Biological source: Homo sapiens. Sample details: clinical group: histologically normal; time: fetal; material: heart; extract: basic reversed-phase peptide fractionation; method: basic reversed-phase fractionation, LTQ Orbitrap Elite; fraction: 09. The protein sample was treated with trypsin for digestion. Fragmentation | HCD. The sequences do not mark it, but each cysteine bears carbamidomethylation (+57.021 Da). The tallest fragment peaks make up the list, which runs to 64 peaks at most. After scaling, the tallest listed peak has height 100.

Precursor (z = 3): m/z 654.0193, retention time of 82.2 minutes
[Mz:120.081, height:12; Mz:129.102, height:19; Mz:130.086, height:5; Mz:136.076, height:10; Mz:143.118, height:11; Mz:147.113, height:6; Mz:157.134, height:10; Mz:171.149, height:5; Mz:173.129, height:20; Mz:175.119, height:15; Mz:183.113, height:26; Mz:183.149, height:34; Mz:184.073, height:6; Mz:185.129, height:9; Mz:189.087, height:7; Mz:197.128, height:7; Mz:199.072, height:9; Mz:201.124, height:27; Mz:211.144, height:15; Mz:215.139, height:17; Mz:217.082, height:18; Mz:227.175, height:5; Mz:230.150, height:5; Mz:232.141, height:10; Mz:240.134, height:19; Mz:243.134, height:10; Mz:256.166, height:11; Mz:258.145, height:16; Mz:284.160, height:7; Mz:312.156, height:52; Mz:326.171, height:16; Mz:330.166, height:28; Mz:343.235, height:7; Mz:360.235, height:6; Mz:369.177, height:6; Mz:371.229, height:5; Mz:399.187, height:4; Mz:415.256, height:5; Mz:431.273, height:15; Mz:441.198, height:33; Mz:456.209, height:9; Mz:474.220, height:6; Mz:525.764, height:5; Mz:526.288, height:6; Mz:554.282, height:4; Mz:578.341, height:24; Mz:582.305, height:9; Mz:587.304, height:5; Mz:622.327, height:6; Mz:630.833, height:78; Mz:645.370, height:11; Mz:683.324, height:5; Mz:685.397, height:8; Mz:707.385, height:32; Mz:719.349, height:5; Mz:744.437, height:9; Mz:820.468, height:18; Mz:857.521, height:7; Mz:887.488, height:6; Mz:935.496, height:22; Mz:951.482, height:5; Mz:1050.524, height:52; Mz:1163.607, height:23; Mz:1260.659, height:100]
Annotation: {"y1 +R": 175.119, "y2 +G": 232.141, "y3 +K": 360.235, "y4 +A": 431.273, "y5 +F": 578.341, "y6 +E": 707.385, "y7 +I": 820.468, "y8 +D": 935.496, "y9 +D": 1050.524, "y9++": 525.764, "y10 +L": 1163.607, "y10++": 582.305, "y11 +P": 1260.659, "y11++": 630.833, "b2 +LS": 201.124, "b3 +E": 330.166, "b6 +ISG": 587.304, "b2-H2O": 183.113, "b3-H2O": 312.156, "a2": 173.129, "int. IP-CO": 183.149, "int. SE-CO": 189.087, "int. SE-H2O": 199.072, "int. IP": 211.144, "int. EI-CO": 215.139, "int. SE": 217.082, "int. ISG-H2O": 240.134, "int. EI": 243.134, "int. ISG": 258.145, "int. PLD": 326.171, "int. ISGI": 371.229, "int. PLDD": 441.198, "int. PLDDI": 554.282, "int. PLDDIE": 683.324, "Imm-F": 120.081}
Peptide: LSEISGIPLDDIEFAKGR 99%
Chemical formula: C87H142N22O29; Theoretical neutral mass: 1959.0313 Da; Bond coverage: 14 of 17; Protein match: Ubiquitin carboxyl-terminal hydrolase 47 (USP47, Q96K76); Species: Homo sapiens; Observed mass: 1959.036 Da; Residues whose order the peaks leave open: L1-S2, I4-G6